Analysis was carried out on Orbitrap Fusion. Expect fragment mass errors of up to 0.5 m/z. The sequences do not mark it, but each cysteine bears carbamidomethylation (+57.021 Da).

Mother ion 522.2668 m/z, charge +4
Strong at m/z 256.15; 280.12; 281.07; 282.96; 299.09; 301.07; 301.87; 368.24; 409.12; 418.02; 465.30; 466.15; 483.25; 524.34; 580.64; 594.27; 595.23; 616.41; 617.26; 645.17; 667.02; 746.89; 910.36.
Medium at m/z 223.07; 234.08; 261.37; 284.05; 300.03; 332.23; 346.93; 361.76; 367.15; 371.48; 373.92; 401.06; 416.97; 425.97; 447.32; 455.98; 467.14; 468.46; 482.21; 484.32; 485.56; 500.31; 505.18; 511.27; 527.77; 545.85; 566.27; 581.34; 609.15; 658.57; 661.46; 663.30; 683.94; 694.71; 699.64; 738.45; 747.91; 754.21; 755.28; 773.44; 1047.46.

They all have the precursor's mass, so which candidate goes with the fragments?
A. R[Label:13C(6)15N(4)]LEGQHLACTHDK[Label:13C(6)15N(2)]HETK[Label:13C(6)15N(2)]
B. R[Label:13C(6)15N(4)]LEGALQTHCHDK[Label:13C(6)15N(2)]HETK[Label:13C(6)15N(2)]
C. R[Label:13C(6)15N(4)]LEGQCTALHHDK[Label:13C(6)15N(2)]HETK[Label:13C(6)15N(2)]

Candidate C.

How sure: firm, 99%
What each peak is: 256.15 -> y2, 773.44 -> y6, 910.36 -> y7, 1047.46 -> y8, 524.34 -> y8²⁺, 580.64 -> y9²⁺, 616.41 -> y10²⁺, 667.02 -> y11²⁺, 746.89 -> y12²⁺, 280.12 -> b2, 409.12 -> b3, 466.15 -> b4, 594.27 -> b5, 754.21 -> b6, 367.15 -> y3-H2O, 505.18 -> y4-NH3, 755.28 -> y6-H2O, 566.27 -> a5, 467.14 -> b4+i, 595.23 -> b5+i